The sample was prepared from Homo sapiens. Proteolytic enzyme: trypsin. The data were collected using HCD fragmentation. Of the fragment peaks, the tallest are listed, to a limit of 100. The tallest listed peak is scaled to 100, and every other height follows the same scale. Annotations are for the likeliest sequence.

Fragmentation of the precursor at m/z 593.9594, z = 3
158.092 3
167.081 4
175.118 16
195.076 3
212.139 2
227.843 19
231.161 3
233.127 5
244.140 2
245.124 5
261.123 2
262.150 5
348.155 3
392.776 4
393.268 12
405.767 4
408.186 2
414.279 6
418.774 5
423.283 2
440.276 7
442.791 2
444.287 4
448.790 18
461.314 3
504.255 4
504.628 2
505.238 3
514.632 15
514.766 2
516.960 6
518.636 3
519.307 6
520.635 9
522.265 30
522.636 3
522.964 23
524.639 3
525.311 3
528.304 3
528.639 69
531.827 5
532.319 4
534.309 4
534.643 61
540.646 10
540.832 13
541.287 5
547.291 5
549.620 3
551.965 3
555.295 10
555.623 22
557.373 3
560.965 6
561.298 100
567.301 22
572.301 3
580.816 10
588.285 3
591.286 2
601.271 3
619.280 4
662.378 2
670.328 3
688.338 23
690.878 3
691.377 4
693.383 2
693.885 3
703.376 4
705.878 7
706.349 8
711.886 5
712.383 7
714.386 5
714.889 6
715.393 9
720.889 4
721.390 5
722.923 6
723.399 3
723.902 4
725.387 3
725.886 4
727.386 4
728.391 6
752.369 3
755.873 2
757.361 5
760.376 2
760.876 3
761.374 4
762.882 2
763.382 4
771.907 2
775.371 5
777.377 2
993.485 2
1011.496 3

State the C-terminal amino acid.
R = arginine.

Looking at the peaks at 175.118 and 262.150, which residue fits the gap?
The distance between the peaks is 87.032, which fits the residue mass of serine (S), 87.032.

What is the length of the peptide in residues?
It has 11 residues.

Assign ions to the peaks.
175.12: y1, 262.15: y2, 522.27: y4, 461.31: b1, 231.16: b1(2+), 414.28: b4(2+), 158.09: y1-NH3, 244.14: y2-H2O, 245.12: y2-NH3, 408.19: y3-NH3, 504.26: y4-H2O, 505.24: y4-NH3, 591.29: y5-H3PO4, 688.34: y6-H3PO4, 557.37: b2-NH3, 405.77: b4-NH3(2+), 448.79: b5-H3PO4(2+), 580.82: b7-H3PO4(2+), 561.30: precursor-H3PO4(3+), 588.29: precursor-NH3(3+), 348.16: int(PYS)

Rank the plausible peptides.
1. [TMTpro]-RLPRS[Phospho]PS[Phospho]PYSR [confident]

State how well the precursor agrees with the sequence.
Taking 593.9591 as the calculated m/z, the error equals +0.5 ppm.

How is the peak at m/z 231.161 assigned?
m/z 231.161 = b1(2+); the first residue (R), charge 2+.

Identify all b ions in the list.
b1 and b4.

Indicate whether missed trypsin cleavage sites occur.
It contains 2, located after R1 and R4.